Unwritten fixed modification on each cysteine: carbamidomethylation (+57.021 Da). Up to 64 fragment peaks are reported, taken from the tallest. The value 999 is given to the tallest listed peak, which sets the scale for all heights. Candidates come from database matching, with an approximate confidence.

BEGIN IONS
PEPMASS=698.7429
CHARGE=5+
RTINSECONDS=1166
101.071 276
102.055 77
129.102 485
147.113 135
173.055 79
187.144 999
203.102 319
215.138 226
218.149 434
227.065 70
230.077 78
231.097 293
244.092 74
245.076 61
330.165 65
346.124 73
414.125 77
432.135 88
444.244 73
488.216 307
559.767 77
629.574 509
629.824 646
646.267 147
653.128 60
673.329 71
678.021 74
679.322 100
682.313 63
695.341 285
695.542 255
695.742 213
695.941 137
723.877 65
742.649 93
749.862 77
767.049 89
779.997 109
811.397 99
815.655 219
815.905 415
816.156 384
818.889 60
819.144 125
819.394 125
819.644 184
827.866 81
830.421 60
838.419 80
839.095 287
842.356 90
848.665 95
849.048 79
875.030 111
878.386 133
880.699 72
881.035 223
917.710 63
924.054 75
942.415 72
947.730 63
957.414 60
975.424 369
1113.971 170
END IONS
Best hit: TEDEKEKDPEEKKEVTEEEKTKEEKPEAK (probable)
Elemental formula: C146H241N37O61; Theoretical neutral mass: 3488.6894 Da; Explained intensity: 37%; Backbone bonds with an ion: 9 of 28; Protein's organism: Homo sapiens; Precursor neutral mass: 3488.678 Da
Assignments: 102.06: imm. E; 129.10: y1-H2O+; 147.11: y1+; 203.10: a2+; 218.15: y2+; 231.10: b2+; 330.17: y3-NH3+; 346.12: b3+; 444.24: y4+; 488.22: b8++; 678.02: y17+++; 695.34: p-NH3^5; 695.54: p-NH3^5 isotope; 695.74: p-NH3^5 2nd isotope; 695.94: p-NH3^5 3rd isotope; 830.42: y7+; 838.42: y14++; 839.10: y21+++; 957.41: b8-H2O+; 975.42: b8+

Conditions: The analysed material came from Homo sapiens. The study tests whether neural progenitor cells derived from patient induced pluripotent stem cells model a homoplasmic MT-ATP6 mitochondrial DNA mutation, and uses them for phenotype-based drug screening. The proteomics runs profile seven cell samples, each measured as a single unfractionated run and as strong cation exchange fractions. The sample: method: strong cation exchange fractionation; extract: strong cation exchange peptide fraction; fraction: SCX fraction 4. The proteins underwent trypsin digestion. Frag. method: HCD.